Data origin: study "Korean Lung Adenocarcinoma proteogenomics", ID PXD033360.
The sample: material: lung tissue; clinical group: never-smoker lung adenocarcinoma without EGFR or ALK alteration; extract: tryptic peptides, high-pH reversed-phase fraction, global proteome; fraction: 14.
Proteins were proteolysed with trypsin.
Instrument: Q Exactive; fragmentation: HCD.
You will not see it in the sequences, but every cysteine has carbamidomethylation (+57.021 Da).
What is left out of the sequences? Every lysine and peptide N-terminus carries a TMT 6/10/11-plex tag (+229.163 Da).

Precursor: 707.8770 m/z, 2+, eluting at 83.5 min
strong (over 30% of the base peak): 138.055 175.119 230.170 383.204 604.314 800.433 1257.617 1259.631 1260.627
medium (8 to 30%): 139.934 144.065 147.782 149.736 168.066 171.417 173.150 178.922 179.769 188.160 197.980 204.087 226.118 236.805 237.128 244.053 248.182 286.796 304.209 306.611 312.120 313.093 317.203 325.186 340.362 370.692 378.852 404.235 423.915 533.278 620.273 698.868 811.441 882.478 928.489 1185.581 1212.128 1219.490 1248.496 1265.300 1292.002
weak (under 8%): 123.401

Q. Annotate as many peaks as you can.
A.
b4+	604.314
cleaved tag	230.170
y3-NH3+	383.204
y1+	175.119
b6+	800.433
y8+	882.478
b3+	533.278
y7+	811.441
parent-H2O++	698.868
b7+	928.489
b1+	317.203
PVQ internal	325.186
b2+	404.235

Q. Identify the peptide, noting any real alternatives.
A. SSEAPVQSPQR
Posterior probability: 99%